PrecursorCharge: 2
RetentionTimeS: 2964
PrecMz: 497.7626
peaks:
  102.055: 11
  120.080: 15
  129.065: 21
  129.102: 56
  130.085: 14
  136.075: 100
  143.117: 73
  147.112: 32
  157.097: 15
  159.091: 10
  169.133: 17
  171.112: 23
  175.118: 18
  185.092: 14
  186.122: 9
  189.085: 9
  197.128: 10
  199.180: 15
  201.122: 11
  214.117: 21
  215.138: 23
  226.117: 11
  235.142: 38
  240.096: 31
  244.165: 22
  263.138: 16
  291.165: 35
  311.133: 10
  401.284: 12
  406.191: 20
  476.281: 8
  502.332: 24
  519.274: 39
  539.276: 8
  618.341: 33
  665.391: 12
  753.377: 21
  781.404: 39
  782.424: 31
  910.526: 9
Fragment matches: 147.112 (y1); 291.165 (y3); 406.191 (y4); 519.274 (y5); 618.341 (y6); 781.404 (y7); 214.117 (b3); 129.102 (y1-18); 130.085 (y1-17); 186.122 (a3); 136.075 (immonium Y)
Hits:
1. GGVYVLN[+0.9840]GSK (secure)
Elemental formula: C44H71N11O15
Precursor error: -2.5 ppm
Explained intensity: 42%
Order not shown by the fragments: G1-V3, G8-S9

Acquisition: Proteins were subjected to digestion with trypsin. Acquired on Q Exactive with HCD.